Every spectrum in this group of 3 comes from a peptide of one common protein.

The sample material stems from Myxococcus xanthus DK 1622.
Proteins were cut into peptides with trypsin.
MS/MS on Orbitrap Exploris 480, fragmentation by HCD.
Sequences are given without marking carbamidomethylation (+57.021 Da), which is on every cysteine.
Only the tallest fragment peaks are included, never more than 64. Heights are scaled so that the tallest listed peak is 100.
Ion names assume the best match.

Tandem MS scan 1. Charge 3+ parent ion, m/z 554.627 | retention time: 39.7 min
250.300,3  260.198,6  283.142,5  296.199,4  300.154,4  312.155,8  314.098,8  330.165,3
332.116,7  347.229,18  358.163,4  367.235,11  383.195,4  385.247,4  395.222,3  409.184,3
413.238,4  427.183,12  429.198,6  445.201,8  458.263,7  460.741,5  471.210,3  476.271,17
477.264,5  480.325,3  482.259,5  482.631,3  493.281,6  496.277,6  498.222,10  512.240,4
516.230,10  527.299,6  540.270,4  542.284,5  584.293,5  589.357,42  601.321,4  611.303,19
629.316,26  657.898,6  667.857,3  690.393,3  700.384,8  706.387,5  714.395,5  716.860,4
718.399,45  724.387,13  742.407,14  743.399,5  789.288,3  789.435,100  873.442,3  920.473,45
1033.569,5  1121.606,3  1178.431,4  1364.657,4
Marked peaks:
789.435	y7
718.399	y6
920.473	y8
589.357	y5
629.316	b6
611.303	b6-H2O
347.229	y3
476.271	y4
742.407	b7
724.387	b7-H2O
312.155	int(ESL-H2O)
700.384	y6-H2O
458.263	y4-H2O
260.198	y2
429.198	int(AIDE)
460.741	y8++
542.284	b5
1033.569	y9
601.321	a6
413.238	b4
385.247	a4
1364.657	y12
358.163	int(IDE)
300.154	int(AID)
873.442	b8
330.165	int(ESL)
395.222	y7++
Best match: LAIDESLMAELESIK - near certain

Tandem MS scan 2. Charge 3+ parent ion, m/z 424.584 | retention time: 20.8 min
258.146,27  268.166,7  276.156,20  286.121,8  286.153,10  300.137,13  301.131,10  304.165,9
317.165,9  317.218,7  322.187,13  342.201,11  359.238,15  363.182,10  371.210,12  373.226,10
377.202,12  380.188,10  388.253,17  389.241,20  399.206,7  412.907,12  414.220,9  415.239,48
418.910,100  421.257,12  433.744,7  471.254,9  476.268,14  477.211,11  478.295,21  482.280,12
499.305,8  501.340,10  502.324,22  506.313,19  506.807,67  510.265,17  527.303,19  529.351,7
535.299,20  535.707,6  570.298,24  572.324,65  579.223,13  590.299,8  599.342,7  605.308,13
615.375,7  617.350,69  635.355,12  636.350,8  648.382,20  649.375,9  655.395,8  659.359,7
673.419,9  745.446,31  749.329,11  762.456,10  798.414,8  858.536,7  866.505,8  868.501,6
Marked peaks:
418.910	parent-NH3+++
617.350	y5
506.807	y9++
572.324	y10++
745.446	y6
258.146	y2-H2O
502.324	y4
478.295	y8++
276.156	y2
389.241	y3
527.303	b5
300.137	b3-NH3
377.202	b7-NH3++
421.257	y7-NH3++
342.201	int(DLL)
373.226	y6++
414.220	b4
317.165	b3
286.121	int(MGP)
499.305	a5
655.395	b6
599.342	y5-H2O
268.166	int(GPL)
399.206	int(MGPL)
433.744	b8-NH3++
858.536	y7
Best match: KMGPLKDLLEK - near certain

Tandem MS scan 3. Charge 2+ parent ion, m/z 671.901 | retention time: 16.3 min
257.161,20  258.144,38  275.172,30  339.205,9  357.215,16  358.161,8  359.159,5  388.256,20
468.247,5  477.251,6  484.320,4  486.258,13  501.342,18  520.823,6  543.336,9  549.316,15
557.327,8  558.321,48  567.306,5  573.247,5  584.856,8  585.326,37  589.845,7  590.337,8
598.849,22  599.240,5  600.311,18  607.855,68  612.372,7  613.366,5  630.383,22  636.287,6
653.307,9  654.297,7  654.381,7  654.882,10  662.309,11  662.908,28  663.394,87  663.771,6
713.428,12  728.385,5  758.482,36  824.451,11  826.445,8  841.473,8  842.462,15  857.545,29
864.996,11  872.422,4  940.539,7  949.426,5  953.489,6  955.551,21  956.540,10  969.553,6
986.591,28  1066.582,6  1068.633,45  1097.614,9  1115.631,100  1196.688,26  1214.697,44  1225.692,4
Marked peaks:
1115.631	y9
663.394	parent-NH3++
607.855	y10++
558.321	y9++
1068.633	b9
1214.697	y10
258.144	y2-NH3
585.326	b5
758.482	y6
275.172	y2
857.545	y7
986.591	y8
1196.688	b10
630.383	y5
598.849	b10++
955.551	b8
257.161	y2-H2O
388.256	y3
501.342	y4
357.215	b3
842.462	b7
549.316	y9-H2O++
486.258	b4
713.428	b6
824.451	b7-H2O
1097.614	y9-H2O
339.205	b3-H2O
590.337	b10-NH3++
557.327	a5
358.161	int(VEE)
589.845	b10-H2O++
612.372	y5-H2O
969.553	y8-NH3
613.366	y5-NH3
468.247	b4-H2O
484.320	y4-NH3
Best match: KVEEVKELLQK - near certain

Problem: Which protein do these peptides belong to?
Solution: Signal recognition particle protein (ffh, Q1D2W0).

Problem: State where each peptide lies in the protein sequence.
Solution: LAIDESLMAELESIK (204-218), KMGPLKDLLEK (351-361), KVEEVKELLQK (415-425).

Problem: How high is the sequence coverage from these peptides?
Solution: That is 37 of 548 residues, so 7%.